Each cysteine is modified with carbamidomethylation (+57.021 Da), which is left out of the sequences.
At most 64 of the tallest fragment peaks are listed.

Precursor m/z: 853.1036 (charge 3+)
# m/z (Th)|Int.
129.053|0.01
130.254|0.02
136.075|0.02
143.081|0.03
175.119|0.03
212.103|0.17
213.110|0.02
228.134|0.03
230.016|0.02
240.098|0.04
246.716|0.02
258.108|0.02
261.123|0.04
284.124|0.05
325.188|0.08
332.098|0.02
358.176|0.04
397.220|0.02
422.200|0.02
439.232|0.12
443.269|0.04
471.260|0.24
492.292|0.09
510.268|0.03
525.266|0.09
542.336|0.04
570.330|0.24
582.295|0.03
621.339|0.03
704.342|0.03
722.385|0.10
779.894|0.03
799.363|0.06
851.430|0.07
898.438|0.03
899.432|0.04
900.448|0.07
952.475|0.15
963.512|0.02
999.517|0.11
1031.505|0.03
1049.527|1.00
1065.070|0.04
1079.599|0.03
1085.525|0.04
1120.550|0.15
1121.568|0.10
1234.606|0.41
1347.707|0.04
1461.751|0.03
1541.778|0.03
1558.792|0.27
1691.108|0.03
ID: ATEQPPYIVPNINAPTETEGFLR
Confidence: very high
Share of listed intensity explained: 84%; From protein: tRNA:m(4)X modification enzyme TRM13 (LOC113500164, A0A7E5W7R0); Residues: 86-108; Taxon: Trichoplusia ni; Precursor neutral mass: 2556.289 Da; Order not shown by the fragments: A1-I8, G20-L22
Annotation: {"136.075": "Imm-Y", "175.119": "y1", "212.103": "PN internal", "228.134": "NI internal", "240.098": "EQ-H2O internal", "258.108": "EQ internal", "261.123": "PY internal", "284.124": "b3-H2O", "325.188": "PNI internal", "358.176": "PPY internal", "439.232": "PNIN internal", "471.260": "PPYI internal", "492.292": "y4", "510.268": "PNINA internal", "525.266": "y9^2", "570.330": "PPYIV internal", "621.339": "y5", "722.385": "y6", "779.894": "y14^2", "851.430": "y7", "900.448": "b8", "952.475": "y8", "999.517": "b9", "1031.505": "y9-H2O", "1049.527": "y9", "1120.550": "y10", "1234.606": "y11", "1347.707": "y12", "1461.751": "y13", "1541.778": "y14-NH3", "1558.792": "y14"}

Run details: Organisms in this study: Spodoptera frugiperda and Trichoplusia ni. Recorded for this sample: strain: High Five; material: cells; extract: tryptic peptides, high pH reversed-phase prefractionated; method: MaxQuant Andromeda peak list, HCD FTMS. The sample was digested using trypsin. The peak lists were processed by MaxQuant, which moves fragments of known charge to their 1+ m/z.